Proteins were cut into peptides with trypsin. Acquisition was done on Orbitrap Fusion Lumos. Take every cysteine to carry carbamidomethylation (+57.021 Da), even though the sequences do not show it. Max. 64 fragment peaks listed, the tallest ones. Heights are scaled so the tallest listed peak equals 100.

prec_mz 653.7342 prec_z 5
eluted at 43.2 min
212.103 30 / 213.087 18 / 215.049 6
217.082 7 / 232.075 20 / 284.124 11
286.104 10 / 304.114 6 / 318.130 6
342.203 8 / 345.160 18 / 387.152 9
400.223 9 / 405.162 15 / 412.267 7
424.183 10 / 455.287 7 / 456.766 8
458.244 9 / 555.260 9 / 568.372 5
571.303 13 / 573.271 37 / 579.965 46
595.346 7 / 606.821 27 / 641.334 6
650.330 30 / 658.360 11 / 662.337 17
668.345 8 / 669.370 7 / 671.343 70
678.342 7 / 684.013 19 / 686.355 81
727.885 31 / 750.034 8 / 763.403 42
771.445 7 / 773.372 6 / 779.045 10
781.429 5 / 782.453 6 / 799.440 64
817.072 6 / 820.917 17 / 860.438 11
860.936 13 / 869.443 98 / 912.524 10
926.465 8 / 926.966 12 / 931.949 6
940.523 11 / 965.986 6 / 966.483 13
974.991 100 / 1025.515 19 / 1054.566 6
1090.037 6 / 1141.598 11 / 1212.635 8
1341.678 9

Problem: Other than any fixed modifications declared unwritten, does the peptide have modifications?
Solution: No, none.

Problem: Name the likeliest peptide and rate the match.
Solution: ACILDILLSSETPNPDAIEASNGTIQEHKK
Chance of being right: 99%

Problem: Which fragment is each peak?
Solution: {"int PN": 212.103, "int PD": 213.087, "int SE": 217.082, "b2": 232.075, "int PDA": 284.124, "int SSE-H2O": 286.104, "int SSE": 304.114, "int SET": 318.130, "int ILD": 342.203, "b3": 345.160, "int SSET": 405.162, "y3": 412.267, "int PNPD": 424.183, "int ILDI": 455.287, "b4": 458.244, "b5-H2O": 555.260, "y10++": 571.303, "b5": 573.271, "y16+++": 579.965, "y11++": 606.821, "y18+++": 650.330, "a6": 658.360, "y12-H2O++": 662.337, "b6-H2O": 668.345, "y5": 669.370, "y12++": 671.343, "y19+++": 684.013, "b6": 686.355, "y13++": 727.885, "y14++": 763.403, "a7": 771.445, "b7-H2O": 781.429, "y6": 782.453, "b7": 799.440, "y15++": 820.917, "y24+++": 860.438, "y16-NH3++": 860.936, "y16++": 869.443, "b8": 912.524, "y17++": 926.465, "y17++ isotope": 926.966, "y8": 940.523, "y18-H2O++": 965.986, "y18-NH3++": 966.483, "y18++": 974.991, "y19++": 1025.515, "y9": 1054.566, "y20++": 1090.037, "y10": 1141.598, "y11": 1212.635, "y12": 1341.678}